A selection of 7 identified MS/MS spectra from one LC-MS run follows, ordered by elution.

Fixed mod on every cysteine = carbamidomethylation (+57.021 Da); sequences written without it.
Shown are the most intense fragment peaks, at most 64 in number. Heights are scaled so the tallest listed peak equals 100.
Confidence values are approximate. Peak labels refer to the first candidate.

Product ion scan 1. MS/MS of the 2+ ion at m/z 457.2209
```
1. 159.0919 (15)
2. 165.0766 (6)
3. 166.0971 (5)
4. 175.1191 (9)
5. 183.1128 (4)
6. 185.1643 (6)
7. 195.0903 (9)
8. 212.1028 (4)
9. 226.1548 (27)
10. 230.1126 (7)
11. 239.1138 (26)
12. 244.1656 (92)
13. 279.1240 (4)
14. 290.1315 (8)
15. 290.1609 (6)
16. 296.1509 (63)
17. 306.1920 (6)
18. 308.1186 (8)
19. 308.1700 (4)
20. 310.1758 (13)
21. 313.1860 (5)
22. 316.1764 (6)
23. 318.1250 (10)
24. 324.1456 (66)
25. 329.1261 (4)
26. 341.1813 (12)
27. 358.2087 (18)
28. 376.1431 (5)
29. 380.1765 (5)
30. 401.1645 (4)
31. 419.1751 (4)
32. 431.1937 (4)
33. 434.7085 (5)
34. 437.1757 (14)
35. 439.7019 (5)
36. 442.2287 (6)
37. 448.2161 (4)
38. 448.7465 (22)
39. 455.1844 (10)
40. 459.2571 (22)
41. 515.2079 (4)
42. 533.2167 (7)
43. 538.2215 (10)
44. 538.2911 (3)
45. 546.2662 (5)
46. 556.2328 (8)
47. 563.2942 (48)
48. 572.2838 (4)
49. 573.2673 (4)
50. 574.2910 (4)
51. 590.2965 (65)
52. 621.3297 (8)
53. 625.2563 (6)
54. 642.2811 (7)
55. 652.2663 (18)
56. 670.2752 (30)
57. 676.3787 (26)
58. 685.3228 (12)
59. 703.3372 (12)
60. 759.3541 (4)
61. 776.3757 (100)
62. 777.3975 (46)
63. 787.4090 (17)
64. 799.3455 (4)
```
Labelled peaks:
244.1656 → y2 +PK
358.2087 → y3 +N
459.2571 → y4 +T
590.2965 → y5 +M
776.3757 → y6 +W
324.1456 → b2 +HW
455.1844 → b3 +M
556.2328 → b4 +T
670.2752 → b5 +N
226.1548 → y2-H2O
341.1813 → y3-NH3
442.2287 → y4-NH3
572.2838 → y5-H2O
573.2673 → y5-NH3
759.3541 → y6-NH3
380.1765 → y6-NH3²⁺
437.1757 → b3-H2O
538.2215 → b4-H2O
652.2663 → b5-H2O
296.1509 → a2
642.2811 → a5
448.2161 → precursor-H2O²⁺
212.1028 → internal NP
290.1315 → internal WM-CO
318.1250 → internal WM
401.1645 → internal WMT-H2O
419.1751 → internal WMT
533.2167 → internal WMTN
159.0919 → immonium W
Rank 1: HWMTNPK (confidence 0.99)
Modified residues: none
Molecular formula: C41H60N12O10S
Precursor mass error: -0.4 ppm
Bond coverage: 5 of 6
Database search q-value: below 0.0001
From protein: Outer membrane protein c (oprC, O66812)
Taxon: Aquifex aeolicus
Neutral mass: 912.427 Da

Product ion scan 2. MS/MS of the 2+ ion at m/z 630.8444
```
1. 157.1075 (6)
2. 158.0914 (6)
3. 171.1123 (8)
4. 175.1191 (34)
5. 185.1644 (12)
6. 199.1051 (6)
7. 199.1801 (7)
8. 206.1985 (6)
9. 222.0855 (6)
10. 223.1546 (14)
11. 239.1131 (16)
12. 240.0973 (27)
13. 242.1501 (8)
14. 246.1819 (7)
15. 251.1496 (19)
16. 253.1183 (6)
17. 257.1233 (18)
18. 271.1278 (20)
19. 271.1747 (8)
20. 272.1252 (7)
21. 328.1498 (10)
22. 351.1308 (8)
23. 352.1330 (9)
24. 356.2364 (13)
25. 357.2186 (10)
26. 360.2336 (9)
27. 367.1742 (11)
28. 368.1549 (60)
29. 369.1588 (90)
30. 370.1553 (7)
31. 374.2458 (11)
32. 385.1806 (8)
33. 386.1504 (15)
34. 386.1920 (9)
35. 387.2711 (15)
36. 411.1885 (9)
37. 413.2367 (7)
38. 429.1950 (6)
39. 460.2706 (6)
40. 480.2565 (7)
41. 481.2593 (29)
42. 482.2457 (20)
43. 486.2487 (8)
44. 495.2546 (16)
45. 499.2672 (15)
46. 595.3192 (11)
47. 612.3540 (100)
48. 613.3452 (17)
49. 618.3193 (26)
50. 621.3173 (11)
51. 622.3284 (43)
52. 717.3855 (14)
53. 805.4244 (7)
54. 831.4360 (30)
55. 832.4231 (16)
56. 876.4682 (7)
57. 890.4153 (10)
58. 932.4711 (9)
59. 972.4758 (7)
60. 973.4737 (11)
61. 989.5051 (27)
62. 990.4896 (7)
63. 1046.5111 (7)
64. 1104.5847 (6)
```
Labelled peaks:
175.1191 → y1 +R
805.4244 → y6
876.4682 → y7 +A
1104.5847 → y9 +VE
973.4737 → b8
157.1075 → y1-H2O
158.0914 → y1-NH3
271.1747 → y2-NH3
357.2186 → a3
622.3284 → precursor-NH3²⁺
Rank 1: RVEAQNFQIR (confidence 0.90)
Modified residues: none
Molecular formula: C54H89N19O16
Precursor mass error: +0.6 ppm
Bond coverage: 5 of 9
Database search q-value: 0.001
From protein: Protein translocase subunit SecA (secA, O67718)
Taxon: Aquifex aeolicus
Neutral mass: 1259.674 Da

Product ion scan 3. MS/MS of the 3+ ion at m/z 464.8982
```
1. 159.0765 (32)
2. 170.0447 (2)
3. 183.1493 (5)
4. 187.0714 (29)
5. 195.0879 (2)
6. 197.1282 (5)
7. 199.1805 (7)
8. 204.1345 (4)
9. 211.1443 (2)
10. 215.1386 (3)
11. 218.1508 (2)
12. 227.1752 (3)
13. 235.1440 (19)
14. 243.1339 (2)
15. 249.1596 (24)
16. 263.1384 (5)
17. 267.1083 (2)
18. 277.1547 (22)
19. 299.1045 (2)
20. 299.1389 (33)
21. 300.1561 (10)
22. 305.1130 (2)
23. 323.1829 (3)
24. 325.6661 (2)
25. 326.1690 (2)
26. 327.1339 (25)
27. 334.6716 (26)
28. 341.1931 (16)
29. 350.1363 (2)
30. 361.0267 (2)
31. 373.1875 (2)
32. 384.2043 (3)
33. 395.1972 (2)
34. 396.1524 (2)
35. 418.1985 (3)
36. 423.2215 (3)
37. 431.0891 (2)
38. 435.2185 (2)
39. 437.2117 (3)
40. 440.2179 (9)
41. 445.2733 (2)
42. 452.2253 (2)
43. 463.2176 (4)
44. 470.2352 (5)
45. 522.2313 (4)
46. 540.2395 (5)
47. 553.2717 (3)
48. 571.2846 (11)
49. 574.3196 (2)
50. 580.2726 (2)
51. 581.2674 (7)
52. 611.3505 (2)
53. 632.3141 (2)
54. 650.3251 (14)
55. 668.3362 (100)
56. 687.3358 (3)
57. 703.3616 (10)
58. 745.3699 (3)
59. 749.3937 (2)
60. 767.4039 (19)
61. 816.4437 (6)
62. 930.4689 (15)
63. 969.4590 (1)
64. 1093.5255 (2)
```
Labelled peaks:
204.1345 → y2 +GK
341.1931 → y3 +H
470.2352 → y4 +E
571.2846 → y5 +T
668.3362 → y6 +P
334.6716 → y6²⁺
767.4039 → y7 +V
384.2043 → y7²⁺
930.4689 → y8 +Y
1093.5255 → y9 +Y
187.0714 → b2 +GE
300.1561 → b3 +L
463.2176 → b4 +Y
323.1829 → y3-H2O
452.2253 → y4-H2O
553.2717 → y5-H2O
650.3251 → y6-H2O
325.6661 → y6-H2O²⁺
749.3937 → y7-H2O
159.0765 → a2
195.0879 → internal HG
197.1282 → internal VP
215.1386 → internal EL-CO
235.1440 → internal YV-CO
243.1339 → internal EL
249.1596 → internal LY-CO
263.1384 → internal YV
267.1083 → internal EH
277.1547 → internal LY
299.1389 → internal YY-CO
327.1339 → internal YY
440.2179 → internal LYY
522.2313 → internal PTEHG
Rank 1: GELYYVPTEHGK (confidence 0.99)
Modified residues: none
Molecular formula: C64H93N15O20
Precursor mass error: +0.5 ppm
Bond coverage: 9 of 11
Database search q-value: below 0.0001
From protein: DUF505 domain-containing protein (aq_752, O66955)
Taxon: Aquifex aeolicus
Neutral mass: 1391.673 Da
Looks chimeric with: ILEELNAK (2+, m/z 465.27): y2 218.1508, b2 227.1752, y4 445.2733, y5 574.3196, y6 703.3616, y7 816.4437

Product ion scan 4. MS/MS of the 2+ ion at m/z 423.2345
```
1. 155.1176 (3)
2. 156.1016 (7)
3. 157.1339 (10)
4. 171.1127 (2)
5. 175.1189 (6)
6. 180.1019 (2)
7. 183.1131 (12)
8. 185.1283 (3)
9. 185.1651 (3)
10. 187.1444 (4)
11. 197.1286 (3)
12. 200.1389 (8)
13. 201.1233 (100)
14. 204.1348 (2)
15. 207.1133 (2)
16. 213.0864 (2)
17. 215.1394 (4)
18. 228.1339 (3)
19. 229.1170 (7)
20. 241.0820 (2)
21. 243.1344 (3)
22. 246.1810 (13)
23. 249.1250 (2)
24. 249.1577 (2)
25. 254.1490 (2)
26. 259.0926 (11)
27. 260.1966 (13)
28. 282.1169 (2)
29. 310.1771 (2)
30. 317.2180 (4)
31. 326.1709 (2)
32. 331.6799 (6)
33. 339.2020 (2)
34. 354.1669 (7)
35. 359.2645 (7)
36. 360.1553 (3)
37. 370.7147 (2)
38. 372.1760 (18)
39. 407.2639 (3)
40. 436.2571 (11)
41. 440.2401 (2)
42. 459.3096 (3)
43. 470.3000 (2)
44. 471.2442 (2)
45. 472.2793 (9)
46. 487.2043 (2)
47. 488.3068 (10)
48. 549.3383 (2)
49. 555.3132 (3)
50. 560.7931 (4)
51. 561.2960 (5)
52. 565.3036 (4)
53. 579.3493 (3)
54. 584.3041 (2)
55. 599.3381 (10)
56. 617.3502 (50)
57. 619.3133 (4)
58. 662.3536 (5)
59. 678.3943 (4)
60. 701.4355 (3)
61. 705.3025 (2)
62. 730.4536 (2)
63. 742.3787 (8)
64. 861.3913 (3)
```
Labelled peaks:
246.1810 → y2 +VK
359.2645 → y3 +L
488.3068 → y4 +E
617.3502 → y5 +E
229.1170 → b2 +DI
487.2043 → b4 +EE
470.3000 → y4-H2O
599.3381 → y5-H2O
201.1233 → a2
215.1394 → internal IE-CO
241.0820 → internal EE-H2O
243.1344 → internal IE
259.0926 → internal EE
354.1669 → internal IEE-H2O
372.1760 → internal IEE
471.2442 → internal EELV
Rank 1: DIEELVK (confidence 0.90)
Modified residues: none
Molecular formula: C37H64N8O14
Precursor mass error: +0.3 ppm
Bond coverage: 4 of 6
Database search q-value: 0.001
From protein: Uncharacterized protein aq_1978 (aq_1978, O67787)
Taxon: Aquifex aeolicus
Neutral mass: 844.454 Da

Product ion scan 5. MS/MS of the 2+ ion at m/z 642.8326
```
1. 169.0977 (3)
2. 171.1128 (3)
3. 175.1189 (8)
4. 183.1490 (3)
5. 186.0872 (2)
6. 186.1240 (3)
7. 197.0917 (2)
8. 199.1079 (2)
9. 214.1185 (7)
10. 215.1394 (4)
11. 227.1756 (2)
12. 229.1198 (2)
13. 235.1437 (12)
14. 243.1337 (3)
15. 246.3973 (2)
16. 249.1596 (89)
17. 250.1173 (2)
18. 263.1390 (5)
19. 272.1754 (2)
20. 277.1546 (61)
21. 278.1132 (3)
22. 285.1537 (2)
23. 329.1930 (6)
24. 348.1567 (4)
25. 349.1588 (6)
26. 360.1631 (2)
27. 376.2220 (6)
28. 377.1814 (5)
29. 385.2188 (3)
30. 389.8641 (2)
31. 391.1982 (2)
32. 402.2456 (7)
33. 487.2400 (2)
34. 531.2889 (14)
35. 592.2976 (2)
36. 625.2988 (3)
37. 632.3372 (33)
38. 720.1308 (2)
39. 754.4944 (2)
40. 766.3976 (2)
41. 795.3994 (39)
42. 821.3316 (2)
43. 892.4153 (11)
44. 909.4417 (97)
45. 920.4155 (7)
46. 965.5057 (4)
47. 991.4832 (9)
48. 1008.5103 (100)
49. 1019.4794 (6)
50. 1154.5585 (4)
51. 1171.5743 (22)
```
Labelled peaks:
175.1189 → y1 +R
402.2456 → y3 +NL
531.2889 → y4 +E
632.3372 → y5 +T
795.3994 → y6 +Y
909.4417 → y7 +N
1008.5103 → y8 +V
1171.5743 → y9 +Y
277.1546 → b2 +IY
376.2220 → b3 +V
385.2188 → y3-NH3
892.4153 → y7-NH3
991.4832 → y8-NH3
249.1596 → a2
186.1240 → internal VN-CO
214.1185 → internal VN
235.1437 → internal YV-CO
250.1173 → internal NY-CO
263.1390 → internal YV
278.1132 → internal NY
377.1814 → internal YVN
Rank 1: IYVNYTENLR (confidence 0.99)
Modified residues: none
Molecular formula: C58H89N15O18
Precursor mass error: -0.3 ppm
Bond coverage: 8 of 9
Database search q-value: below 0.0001
From protein: Cyclic di-GMP-binding protein (aq_1400, O67400)
Taxon: Aquifex aeolicus
Neutral mass: 1283.651 Da

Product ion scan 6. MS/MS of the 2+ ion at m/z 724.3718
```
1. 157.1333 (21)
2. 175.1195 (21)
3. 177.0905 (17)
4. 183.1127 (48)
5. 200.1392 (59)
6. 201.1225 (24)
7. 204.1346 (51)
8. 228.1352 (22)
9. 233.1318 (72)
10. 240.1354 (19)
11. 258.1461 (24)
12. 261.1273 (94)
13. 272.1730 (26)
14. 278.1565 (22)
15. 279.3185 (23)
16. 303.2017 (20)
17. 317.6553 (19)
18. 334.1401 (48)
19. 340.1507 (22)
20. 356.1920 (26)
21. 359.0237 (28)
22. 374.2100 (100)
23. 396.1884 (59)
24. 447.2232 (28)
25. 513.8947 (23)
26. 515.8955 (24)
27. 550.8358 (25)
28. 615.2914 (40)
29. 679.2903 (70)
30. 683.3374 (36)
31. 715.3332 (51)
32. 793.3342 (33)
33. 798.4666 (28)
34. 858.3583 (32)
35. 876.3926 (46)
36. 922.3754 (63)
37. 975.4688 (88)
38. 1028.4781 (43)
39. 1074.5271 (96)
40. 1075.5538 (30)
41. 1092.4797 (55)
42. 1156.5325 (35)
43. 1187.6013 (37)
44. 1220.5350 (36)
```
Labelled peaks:
876.3926 → y7
975.4688 → y8 +V
1074.5271 → y9 +V
1187.6013 → y10 +L
261.1273 → b2 +M[+15.9949]L
374.2100 → b3 +L
258.1461 → y2-H2O
233.1318 → a2
Rank 1: M[+15.9949]LLVVEEENVEK (confidence 0.90)
Modified residues: oxidation on M1
Molecular formula: C62H106N14O23S
Precursor mass error: +1.0 ppm
Bond coverage: 4 of 11
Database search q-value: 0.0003
From protein: Phosphoribosylformylglycinamidine synthase subunit PurL (purL, O67691)
Taxon: Aquifex aeolicus
Neutral mass: 1446.729 Da
Looks chimeric with: QVQGLENPM[+15.9949]EMR (2+, m/z 724.34): y1 175.1195, b2 228.1352, b3 356.1920, y5 679.2903, y6 793.3342, y7 922.3754, y9 1092.4797, y10 1220.5350

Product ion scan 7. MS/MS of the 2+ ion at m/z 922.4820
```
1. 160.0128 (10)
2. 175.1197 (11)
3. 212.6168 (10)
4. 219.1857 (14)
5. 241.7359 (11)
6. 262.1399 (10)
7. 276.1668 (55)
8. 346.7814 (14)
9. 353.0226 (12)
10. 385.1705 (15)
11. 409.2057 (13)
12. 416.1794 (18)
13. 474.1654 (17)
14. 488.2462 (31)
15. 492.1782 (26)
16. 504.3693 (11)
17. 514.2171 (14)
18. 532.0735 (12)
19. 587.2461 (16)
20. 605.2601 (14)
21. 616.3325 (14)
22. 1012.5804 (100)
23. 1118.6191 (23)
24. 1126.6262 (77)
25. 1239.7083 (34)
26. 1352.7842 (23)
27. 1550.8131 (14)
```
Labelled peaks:
175.1197 → y1 +R
276.1668 → y2 +T
488.2462 → y4 +PD
616.3325 → y5 +K
1012.5804 → y9
1126.6262 → y10 +N
1239.7083 → y11 +I
1352.7842 → y12 +I
492.1782 → b5
605.2601 → b6 +I
474.1654 → b5-H2O
587.2461 → b6-H2O
Rank 1: SESGMIINPVTVKPDTR (confidence 0.99)
Modified residues: none
Molecular formula: C78H134N22O27S
Precursor mass error: -0.8 ppm
Bond coverage: 8 of 16
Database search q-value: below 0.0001
From protein: Inosine-5'-monophosphate dehydrogenase (guaB, O67820)
Taxon: Aquifex aeolicus
Neutral mass: 1842.949 Da

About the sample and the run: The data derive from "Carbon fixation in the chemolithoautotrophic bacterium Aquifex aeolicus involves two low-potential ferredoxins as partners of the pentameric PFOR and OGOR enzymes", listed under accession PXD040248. The sample originates from Aquifex aeolicus. Recorded for this sample: strain: VF5; material: cells; medium: SME mineral medium with thiosulfate under H2/CO2; time: late exponential phase; extract: total protein extract (5% SDS), S-Trap digestion. Enzymatic digestion was performed using trypsin. MS2 spectra: HCD, acquired on Q Exactive.